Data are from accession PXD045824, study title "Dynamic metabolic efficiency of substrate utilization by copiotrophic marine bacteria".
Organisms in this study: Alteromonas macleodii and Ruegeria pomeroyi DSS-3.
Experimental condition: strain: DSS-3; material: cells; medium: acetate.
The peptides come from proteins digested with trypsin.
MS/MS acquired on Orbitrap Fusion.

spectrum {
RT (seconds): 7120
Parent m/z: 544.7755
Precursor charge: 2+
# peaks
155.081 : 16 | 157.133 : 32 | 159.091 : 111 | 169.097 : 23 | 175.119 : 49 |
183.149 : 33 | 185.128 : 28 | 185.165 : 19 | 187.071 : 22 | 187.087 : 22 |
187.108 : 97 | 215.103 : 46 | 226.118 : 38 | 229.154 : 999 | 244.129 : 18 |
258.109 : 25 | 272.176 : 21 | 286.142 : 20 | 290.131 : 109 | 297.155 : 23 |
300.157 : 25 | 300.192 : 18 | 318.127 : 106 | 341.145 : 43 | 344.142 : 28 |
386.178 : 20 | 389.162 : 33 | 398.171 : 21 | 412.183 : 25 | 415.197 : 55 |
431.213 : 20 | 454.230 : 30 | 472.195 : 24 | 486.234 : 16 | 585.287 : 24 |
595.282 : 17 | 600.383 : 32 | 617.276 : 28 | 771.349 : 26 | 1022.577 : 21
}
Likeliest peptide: MWLDAATAPL
Match probability: 99%
PTMs: none | Bonds covered: 5 of 9 | Observed mass: 1087.536 Da | Residues whose order the peaks leave open: M1-W2, D4-A5, A6-T7, P9-L10
Annotation: imm W at 159.091, int(AP) at 169.097, int(DA) at 187.071, int(AAT-H2O) at 226.118, y2 at 229.154, int(AAT) at 244.129, int(DAA) at 258.109, a2 at 290.131, int(LDA) at 300.157, y3 at 300.192, b2 at 318.127, int(WLD) at 415.197, b3 at 431.213, int(WLDA) at 486.234, b5 at 617.276, b7-H2O at 771.349